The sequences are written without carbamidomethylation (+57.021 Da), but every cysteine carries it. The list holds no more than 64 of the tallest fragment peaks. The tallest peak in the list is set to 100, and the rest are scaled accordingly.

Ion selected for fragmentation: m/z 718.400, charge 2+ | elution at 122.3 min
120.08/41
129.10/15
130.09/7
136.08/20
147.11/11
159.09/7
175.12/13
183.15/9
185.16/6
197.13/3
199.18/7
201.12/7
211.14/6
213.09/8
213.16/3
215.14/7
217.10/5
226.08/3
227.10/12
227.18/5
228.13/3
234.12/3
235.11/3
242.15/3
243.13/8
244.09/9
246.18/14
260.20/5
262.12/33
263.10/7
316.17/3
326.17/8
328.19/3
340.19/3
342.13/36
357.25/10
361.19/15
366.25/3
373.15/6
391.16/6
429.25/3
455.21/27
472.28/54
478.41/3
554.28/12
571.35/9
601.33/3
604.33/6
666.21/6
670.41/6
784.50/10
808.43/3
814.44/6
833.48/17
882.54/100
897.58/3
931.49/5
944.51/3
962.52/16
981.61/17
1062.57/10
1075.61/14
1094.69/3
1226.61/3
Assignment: FNVLQ(deam)YVVPEVK
Certainty: near certain, 99%
Calculated mass: 1434.7759 Da | Protein match: Eukaryotic translation initiation factor 3 subunit A (EIF3A, Q14152) | Position in protein: 377-388 | Species: Homo sapiens | Order not fixed by the main ion series: F1-N2, P9-E10
Assignments: 120.08 immonium F, 129.10 y1-18, 130.09 y1-17, 136.08 immonium Y, 147.11 y1, 234.12 a2, 246.18 y2, 262.12 b2, 326.17 int(VPE), 361.19 b3, 472.28 y4, 571.35 y5, 670.41 y6, 833.48 y7, 944.51 y8-18, 962.52 y8, 1075.61 y9

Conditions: This one is from Homo sapiens. Sample details: strain: HEK293; material: cells; dose: 25 µg peptide. Proteins were digested with trypsin. Dissociation method: HCD.